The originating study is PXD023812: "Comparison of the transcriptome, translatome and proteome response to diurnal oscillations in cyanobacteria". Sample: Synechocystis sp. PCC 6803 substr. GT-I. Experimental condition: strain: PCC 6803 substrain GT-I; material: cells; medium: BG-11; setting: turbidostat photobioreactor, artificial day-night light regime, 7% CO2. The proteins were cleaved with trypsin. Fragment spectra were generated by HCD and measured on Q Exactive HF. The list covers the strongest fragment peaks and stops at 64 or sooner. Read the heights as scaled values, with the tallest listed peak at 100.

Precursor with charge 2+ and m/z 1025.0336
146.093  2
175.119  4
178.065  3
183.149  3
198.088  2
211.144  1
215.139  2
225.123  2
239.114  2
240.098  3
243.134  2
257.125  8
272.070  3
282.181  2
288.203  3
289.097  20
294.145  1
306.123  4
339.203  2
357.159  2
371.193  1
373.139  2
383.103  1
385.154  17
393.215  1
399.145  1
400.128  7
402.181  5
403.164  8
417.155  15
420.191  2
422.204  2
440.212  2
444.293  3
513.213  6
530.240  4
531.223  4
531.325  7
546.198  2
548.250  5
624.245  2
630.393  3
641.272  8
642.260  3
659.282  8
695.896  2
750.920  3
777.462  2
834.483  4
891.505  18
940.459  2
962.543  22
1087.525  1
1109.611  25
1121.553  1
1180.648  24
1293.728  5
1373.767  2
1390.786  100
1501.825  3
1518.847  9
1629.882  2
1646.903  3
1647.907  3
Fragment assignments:
- 175.119: y_1
- 183.149: PI-CO internal
- 211.144: PI internal
- 215.139: a_2
- 225.123: b_2-H2O
- 243.134: b_2
- 257.125: QQ internal
- 282.181: PIA internal
- 288.203: y_2
- 289.097: C(+57.02)Q internal
- 339.203: QPI internal
- 385.154: b_3-H2O
- 402.181: LC(+57.02)Q internal
- 403.164: b_3
- 417.155: C(+57.02)QQ internal
- 444.293: y_4
- 513.213: b_4-H2O
- 530.240: LC(+57.02)QQ internal
- 531.223: b_4
- 531.325: y_5
- 630.393: y_6
- 641.272: b_5-H2O
- 642.260: b_5-NH3
- 659.282: b_5
- 695.896: y_14^2
- 750.920: y_15-H2O^2
- 777.462: y_7
- 834.483: y_8
- 891.505: y_9
- 940.459: b_8
- 962.543: y_10
- 1087.525: b_9
- 1109.611: y_11
- 1180.648: y_12
- 1293.728: y_13
- 1373.767: y_14-NH3
- 1390.786: y_14
- 1501.825: y_15-NH3
- 1518.847: y_15
- 1629.882: y_16-NH3
- 1646.903: y_16
- 1647.907: y_16 13C
Peptide: ELC(+57.02)QQPIAFAGGFVSGVLR (99%)
Modifications: carbamidomethylation on C3; Elemental formula: C92H145N25O26S; Explained intensity: 88%; Backbone bonds with an ion: 16 of 18; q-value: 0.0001; Protein match: UPF0426 protein ssl0294 (ssl0294, P74786); Organism: Synechocystis sp.; Neutral mass: 2048.053 Da